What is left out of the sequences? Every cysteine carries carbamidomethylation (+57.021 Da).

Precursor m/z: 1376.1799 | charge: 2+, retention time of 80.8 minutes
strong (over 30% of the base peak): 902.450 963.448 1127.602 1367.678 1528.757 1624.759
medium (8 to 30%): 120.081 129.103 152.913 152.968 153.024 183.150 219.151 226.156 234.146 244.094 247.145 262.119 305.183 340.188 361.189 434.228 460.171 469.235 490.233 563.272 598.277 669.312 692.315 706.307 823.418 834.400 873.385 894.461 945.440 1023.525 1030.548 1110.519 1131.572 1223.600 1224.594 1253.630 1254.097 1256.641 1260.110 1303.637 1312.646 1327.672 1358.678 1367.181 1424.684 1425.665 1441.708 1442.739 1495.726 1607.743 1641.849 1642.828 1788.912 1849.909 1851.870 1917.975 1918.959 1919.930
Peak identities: 234.15 -> y2 +SK; 305.18 -> y3 +A; 434.23 -> y4 +E; 563.27 -> y5 +E; 692.32 -> y6 +E; 902.45 -> y8 +PI; 1030.55 -> y9 +K; 1127.60 -> y10 +P; 1256.64 -> y11 +E; 1327.67 -> y12 +A; 1528.76 -> y14 +SN; 1641.85 -> y15 +L; 1788.91 -> y16 +F; 1917.98 -> y17 +E; 1023.53 -> y18++ +K; 1131.57 -> y20++ +TD; 247.15 -> b2 +VF; 361.19 -> b3 +N; 490.23 -> b4 +E; 706.31 -> b6 +TD; 834.40 -> b7 +K; 963.45 -> b8 +E; 1110.52 -> b9 +F; 1223.60 -> b10 +L; 1424.68 -> b12 +SN; 1495.73 -> b13 +A; 1624.76 -> b14 +E; 1849.91 -> b16 +PK; 129.10 -> y1-H2O; 945.44 -> b8-H2O; 1607.74 -> b14-NH3; 219.15 -> a2; 1367.18 -> precursor-H2O++; 1367.68 -> precursor-NH3++; 226.16 -> internal PK; 244.09 -> internal NE; 262.12 -> internal FN; 340.19 -> internal PIE; 460.17 -> internal NETD; 469.24 -> internal PIEE; 598.28 -> internal PIEEE; 669.31 -> internal PIEEEA; 120.08 -> imm. F; 1224.59 -> b10 isotope
Peptide: VFNETDKEFLSNAEPKPIEEEASK (confidence 0.99)
Formula: C121H187N29O44
Error: +6.0 ppm
Matched intensity: 81%
Backbone bonds with an ion: 18 of 23
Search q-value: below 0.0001
Species: Candida albicans
Neutral mass: 2750.345 Da
Residues whose order the peaks leave open: V1-F2, T5-D6, S11-N12, P17-I18, S23-K24

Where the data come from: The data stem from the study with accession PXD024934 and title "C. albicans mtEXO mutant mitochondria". The sample analysed here came from Candida albicans. Experimental condition: material: isolated mitochondria; extract: FASP trypsin digest. Proteolysis: trypsin. Instrument used: LTQ Orbitrap Elite. Fragmentation used: HCD.